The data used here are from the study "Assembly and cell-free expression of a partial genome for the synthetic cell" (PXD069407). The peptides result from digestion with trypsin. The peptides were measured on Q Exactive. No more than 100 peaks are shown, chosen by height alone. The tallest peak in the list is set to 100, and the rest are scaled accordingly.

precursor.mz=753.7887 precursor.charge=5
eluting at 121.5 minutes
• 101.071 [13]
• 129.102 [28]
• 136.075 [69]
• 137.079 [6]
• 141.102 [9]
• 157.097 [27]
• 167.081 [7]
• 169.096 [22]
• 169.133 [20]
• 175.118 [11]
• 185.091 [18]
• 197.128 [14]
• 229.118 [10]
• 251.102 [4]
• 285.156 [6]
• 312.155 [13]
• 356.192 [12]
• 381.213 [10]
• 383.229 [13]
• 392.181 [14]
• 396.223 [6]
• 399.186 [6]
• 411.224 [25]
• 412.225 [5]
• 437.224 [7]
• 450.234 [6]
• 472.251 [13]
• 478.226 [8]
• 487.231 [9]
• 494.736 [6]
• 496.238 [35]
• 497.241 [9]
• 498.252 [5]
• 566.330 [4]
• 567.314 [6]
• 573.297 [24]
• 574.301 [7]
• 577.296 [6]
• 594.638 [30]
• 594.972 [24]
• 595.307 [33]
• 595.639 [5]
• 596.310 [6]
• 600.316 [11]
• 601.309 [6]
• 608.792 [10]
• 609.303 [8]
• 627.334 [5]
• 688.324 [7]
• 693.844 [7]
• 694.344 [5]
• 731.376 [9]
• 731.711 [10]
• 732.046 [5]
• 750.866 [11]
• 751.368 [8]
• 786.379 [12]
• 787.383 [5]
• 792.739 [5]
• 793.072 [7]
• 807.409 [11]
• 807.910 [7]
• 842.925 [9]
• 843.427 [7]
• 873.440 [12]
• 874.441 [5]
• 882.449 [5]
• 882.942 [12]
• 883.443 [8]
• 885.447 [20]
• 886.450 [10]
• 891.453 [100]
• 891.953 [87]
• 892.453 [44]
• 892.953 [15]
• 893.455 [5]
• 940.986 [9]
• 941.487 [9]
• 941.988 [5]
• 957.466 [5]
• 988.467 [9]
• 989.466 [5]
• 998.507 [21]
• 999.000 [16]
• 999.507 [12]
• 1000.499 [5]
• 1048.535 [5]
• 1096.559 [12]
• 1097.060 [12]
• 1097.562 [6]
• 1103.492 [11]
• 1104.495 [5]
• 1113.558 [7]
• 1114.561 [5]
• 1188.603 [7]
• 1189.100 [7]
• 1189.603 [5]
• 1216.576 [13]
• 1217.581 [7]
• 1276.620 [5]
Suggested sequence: GVQAMLDAVIDYLPSPVDVPAINGILDDGKDTPAER (99%)
PTMs: none
Calculated monoisotopic mass: 3763.8979 Da
Intensity explained: 93%
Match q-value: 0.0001
Protein match: Elongation factor G (fusA, P0A6N0)
Residues: 274-309
Observed mass: 3763.907 Da
Annotated peaks: immonium Q = 101.071 | a2 = 129.102 | immonium Y = 136.075 | immonium Y M+1 = 137.079 | internal-PA-CO = 141.102 | b2 = 157.097 | internal-PS-H2O = 167.081 | internal-PA = 169.096 | internal-PV-CO = 169.133 | y1 = 175.118 | internal-PS = 185.091 | internal-PV = 197.128 | internal-LD = 229.118 | b3 = 285.156 | internal-PVD = 312.155 | b4 = 356.192 | internal-PSPV = 381.213 | internal-IDY = 392.181 | internal-PAIN = 396.223 | internal-SPVD = 399.186 | internal-PVDV = 411.224 | internal-PVDV M+1 = 412.225 | y8 2+ = 437.224 | y4 = 472.251 | b5 = 487.231 | y9 2+ = 494.736 | internal-PSPVD = 496.238 | internal-PSPVD M+1 = 497.241 | internal-PAINGI = 566.330 | y5 = 573.297 | y5 M+1 = 574.301 | y17 3+ = 594.638 | y17 3+ M+1 = 594.972 | internal-PSPVDV = 595.307 | internal-PSPVDV M+1 = 596.310 | b6 = 600.316 | y11 2+ = 608.792 | y6 = 688.324 | y13 2+ = 693.844 | y13 2+ M+1 = 694.344 | y21 3+ = 731.376 | y21 3+ M+1 = 731.711 | y21 3+ M+2 = 732.046 | y14 2+ = 750.866 | y14 2+ M+1 = 751.368 | b8 = 786.379 | b8 M+1 = 787.383 | y23 3+ = 792.739 | y23 3+ M+1 = 793.072 | y15 2+ = 807.409 | y15 2+ M+1 = 807.910 | y16 2+ = 842.925 | y16 2+ M+1 = 843.427 | y8 = 873.440 | y8 M+1 = 874.441 | y17-H2O 2+ = 882.449 | y17-NH3 2+ = 882.942 | y17-NH3 2+ M+1 = 883.443 | b9 = 885.447 | b9 M+1 = 886.450 | y17 2+ = 891.453 | y17 2+ M+1 = 891.953 | y17 2+ M+2 = 892.453 | y17 2+ M+3 = 892.953 | y18 2+ = 940.986 | y18 2+ M+1 = 941.487 | y18 2+ M+2 = 941.988 | y9 = 988.467 | y9 M+1 = 989.466 | y19 2+ = 998.507 | y19 2+ M+1 = 999.000 | y19 2+ M+2 = 999.507 | y21 2+ = 1096.559 | y21 2+ M+1 = 1097.060 | y21 2+ M+2 = 1097.562 | y10 = 1103.492 | y10 M+1 = 1104.495 | b11 = 1113.558 | b11 M+1 = 1114.561 | y23 2+ = 1188.603 | y23 2+ M+1 = 1189.100 | y23 2+ M+2 = 1189.603 | y11 = 1216.576 | y11 M+1 = 1217.581 | b12 = 1276.620